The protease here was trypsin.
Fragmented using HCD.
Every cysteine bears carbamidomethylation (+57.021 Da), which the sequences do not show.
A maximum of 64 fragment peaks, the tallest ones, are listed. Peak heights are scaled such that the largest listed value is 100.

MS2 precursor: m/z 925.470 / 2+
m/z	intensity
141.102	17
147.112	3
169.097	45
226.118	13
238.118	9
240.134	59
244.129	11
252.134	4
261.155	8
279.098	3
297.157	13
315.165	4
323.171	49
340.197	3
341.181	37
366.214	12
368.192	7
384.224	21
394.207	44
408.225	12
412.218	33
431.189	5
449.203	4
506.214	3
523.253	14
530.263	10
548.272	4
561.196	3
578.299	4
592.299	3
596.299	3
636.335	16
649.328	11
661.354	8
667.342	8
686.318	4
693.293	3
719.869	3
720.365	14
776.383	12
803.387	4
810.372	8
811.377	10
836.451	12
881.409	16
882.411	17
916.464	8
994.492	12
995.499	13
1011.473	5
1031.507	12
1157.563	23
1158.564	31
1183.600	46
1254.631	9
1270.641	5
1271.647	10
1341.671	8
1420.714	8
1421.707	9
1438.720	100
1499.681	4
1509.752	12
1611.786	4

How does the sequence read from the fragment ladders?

The precursor sits at m/z 925.470 with charge 2+, so the neutral mass is 1848.925 Da.

The y ions, taken from the C-terminus, build up from water plus a proton (19.018):
y1 147.112: +128.094 = K
y2 261.155: +114.043 = N
y3 408.225: +147.070 = F
y4 523.253: +115.028 = D
y5 636.335: +113.082 = L/I
y7 836.451: +200.116 = a gap that fits L/I + S, or T + V (order open)
y ion 1183.600: +347.149 = a gap, not read here
y ion 1254.631: +71.031 = A
y ion 1341.671: +87.040 = S
y ion 1438.720: +97.049 = P
y ion 1509.752: +71.032 = A
Last y ion to MH+: 340.18 = a gap, not read here

b series, N-terminal residue first, counted from a proton (1.007):
b2 169.097: +168.090 = a gap that fits A + P (order open)
b3 240.134: +71.037 = A
b4 341.181: +101.047 = T
b5 412.218: +71.037 = A
b7 596.299: +184.081 = a gap that fits P + S (order open)
b8 667.342: +71.043 = A

Reading, N- to C-terminus: [168.090]ATAPSA[347.149][200.116]LDFNK (unresolved stretches are given as masses). Read L as L or I.

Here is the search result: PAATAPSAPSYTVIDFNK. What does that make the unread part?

168.090 = PA (calculated 168.090)
347.149 = PSY (calculated 347.148)
200.116 = TV (calculated 200.116)
Calculated mass 1848.926 Da; observed 1848.925 Da.

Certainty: 0.99
What each peak is:
147.112  y(1)
261.155  y(2)
408.225  y(3)
523.253  y(4)
636.335  y(5)
836.451  y(7)
1183.600  y(10)
592.299  y(10)^2
1254.631  y(11)
1341.671  y(12)
1438.720  y(13)
719.869  y(13)^2
1509.752  y(14)
169.097  b(2)
240.134  b(3)
341.181  b(4)
412.218  b(5)
596.299  b(7)
667.342  b(8)
244.129  y(2)-NH3
1420.714  y(13)-H2O
1421.707  y(13)-NH3
323.171  b(4)-H2O
394.207  b(5)-H2O
578.299  b(7)-H2O
649.328  b(8)-H2O
141.102  a(2)
384.224  a(5)
916.464  precursor-H2O^2
315.165  internal-AATA
449.203  internal-PSYT
548.272  internal-PSYTV
661.354  internal-PSYTVI